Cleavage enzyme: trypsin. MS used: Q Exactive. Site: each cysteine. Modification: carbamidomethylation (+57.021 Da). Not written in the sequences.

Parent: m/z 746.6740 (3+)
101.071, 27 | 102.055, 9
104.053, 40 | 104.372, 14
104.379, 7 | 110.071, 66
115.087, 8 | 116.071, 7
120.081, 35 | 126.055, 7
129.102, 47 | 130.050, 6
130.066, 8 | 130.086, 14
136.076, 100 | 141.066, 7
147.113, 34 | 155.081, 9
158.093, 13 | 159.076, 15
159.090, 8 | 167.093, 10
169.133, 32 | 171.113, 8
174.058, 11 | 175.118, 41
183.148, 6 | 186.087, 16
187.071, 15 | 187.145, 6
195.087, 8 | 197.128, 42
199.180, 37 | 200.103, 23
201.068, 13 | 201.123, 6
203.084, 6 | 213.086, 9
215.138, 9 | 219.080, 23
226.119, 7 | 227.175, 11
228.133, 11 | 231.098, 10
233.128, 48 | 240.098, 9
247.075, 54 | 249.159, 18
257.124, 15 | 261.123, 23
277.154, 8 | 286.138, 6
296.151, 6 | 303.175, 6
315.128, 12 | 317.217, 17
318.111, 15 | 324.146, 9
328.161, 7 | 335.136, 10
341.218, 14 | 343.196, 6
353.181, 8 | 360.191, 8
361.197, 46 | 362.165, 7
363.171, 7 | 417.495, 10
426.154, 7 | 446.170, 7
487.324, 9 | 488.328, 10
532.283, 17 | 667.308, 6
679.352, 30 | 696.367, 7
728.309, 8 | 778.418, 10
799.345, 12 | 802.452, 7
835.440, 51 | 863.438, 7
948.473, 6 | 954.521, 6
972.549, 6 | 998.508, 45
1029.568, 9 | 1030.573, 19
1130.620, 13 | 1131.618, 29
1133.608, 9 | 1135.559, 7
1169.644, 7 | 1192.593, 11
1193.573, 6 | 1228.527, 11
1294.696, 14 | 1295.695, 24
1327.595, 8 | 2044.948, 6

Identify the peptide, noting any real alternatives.
MDAQQLTEEGHYGVFGTAGAR
How sure: high

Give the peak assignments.
Imm-Q: 101.071
Imm-E: 102.055
Imm-M: 104.053
Imm-H: 110.071
Imm-F: 120.081
Imm-Y: 136.076
y1-NH3: 158.093
y1: 175.118
int(AGA): 200.103
a2: 219.080
b2: 247.075
y3: 303.175
int(DAQ): 315.128
b3: 318.111
int(AQQ): 328.161
int(QLT): 343.196
b4: 446.170
y6: 532.283
y7: 679.352
y8: 778.418
y9: 835.440
y10: 998.508
y11: 1135.559
y12: 1192.593